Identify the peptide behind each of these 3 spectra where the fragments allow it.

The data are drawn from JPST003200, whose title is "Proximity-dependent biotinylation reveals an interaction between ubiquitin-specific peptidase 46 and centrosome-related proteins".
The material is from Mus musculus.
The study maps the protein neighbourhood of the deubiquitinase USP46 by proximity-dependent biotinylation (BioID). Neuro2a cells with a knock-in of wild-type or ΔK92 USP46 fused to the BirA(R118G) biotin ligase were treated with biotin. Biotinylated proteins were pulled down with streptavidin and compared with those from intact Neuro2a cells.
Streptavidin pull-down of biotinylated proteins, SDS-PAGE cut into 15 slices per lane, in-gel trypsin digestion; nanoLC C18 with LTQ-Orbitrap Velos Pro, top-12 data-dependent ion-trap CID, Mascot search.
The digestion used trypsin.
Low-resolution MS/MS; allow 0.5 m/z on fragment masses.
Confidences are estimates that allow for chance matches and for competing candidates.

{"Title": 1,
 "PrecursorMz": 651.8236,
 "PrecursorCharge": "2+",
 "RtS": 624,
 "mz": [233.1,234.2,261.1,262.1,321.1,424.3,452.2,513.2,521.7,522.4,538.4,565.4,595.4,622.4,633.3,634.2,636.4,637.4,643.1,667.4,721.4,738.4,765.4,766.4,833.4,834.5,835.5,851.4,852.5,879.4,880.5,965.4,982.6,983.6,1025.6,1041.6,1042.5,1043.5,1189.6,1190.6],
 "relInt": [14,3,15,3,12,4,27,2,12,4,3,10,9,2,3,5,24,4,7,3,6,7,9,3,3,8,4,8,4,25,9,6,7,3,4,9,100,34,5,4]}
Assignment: IFYNQ(deam)AIMSSK [confident, 98%]
Assignments:
- 233.1: a2
- 261.1: b2
- 321.1: y3
- 424.3: b3
- 452.2: y4
- 521.7: y9^2
- 538.4: b4
- 565.4: y5
- 595.4: y10^2
- 636.4: y6
- 637.4: y6 iso1
- 667.4: b5
- 721.4: b6-NH3
- 738.4: b6
- 765.4: y7
- 766.4: y7 iso1
- 833.4: b7-H2O
- 834.5: b7-NH3
- 835.5: b7-NH3 iso1
- 851.4: b7
- 852.5: b7 iso1
- 879.4: y8
- 880.5: y8 iso1
- 965.4: b8-NH3
- 982.6: b8
- 983.6: b8 iso1
- 1025.6: y9-NH3
- 1041.6: a9
- 1042.5: y9
- 1043.5: y9 iso1
- 1189.6: y10
- 1190.6: y10 iso1

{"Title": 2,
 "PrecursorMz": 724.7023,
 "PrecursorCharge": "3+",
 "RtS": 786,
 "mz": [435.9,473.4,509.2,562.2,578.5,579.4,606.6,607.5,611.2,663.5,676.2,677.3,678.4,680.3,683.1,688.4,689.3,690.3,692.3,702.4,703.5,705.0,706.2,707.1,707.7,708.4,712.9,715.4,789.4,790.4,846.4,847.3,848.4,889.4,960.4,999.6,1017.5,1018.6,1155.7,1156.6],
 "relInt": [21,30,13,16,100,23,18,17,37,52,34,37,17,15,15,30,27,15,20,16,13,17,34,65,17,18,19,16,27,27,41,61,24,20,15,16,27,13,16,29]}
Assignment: IM(ox)DQ(deam)AITVGAPVIGLNDSGGAR [tentative, 60%]; IM(ox)DQAITVGAPVIGLN(deam)DSGGAR [doubtful, 20%]; other [doubtful, 20%]
Assignments (best match):
- 562.2: y6
- 578.5: y12^2
- 663.5: b13^2
- 676.2: y7
- 692.3: b14^2 or y15^2
- 789.4: y8
- 846.4: y9
- 889.4: b8
- 999.6: b21^2
- 1017.5: b10
- 1018.6: b10 iso1
- 1155.7: y12

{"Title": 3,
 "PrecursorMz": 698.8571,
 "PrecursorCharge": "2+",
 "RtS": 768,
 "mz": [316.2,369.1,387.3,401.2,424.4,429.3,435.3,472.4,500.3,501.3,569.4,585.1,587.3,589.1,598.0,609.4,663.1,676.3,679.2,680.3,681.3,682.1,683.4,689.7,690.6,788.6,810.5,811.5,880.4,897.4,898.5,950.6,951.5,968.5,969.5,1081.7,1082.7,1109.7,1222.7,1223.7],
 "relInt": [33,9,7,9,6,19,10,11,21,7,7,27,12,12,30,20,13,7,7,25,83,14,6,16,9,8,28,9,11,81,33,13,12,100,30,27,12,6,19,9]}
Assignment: MALLASNSC(pam)FIR [fairly confident, 90%]
Assignments:
- 316.2: b3
- 429.3: b4
- 435.3: y3
- 472.4: a5
- 500.3: b5
- 501.3: b5 iso1
- 569.4: b6-H2O
- 587.3: b6
- 589.1: y10-H2O^2
- 598.0: y10^2
- 609.4: y4
- 679.2: y5-NH3
- 683.4: b7-H2O
- 689.7: p-H2O^2
- 788.6: b8
- 810.5: y6
- 811.5: y6 iso1
- 880.4: y7-NH3
- 897.4: y7
- 898.5: y7 iso1
- 968.5: y8
- 969.5: y8 iso1
- 1081.7: y9
- 1082.7: y9 iso1
- 1109.7: b10
- 1222.7: b11
- 1223.7: b11 iso1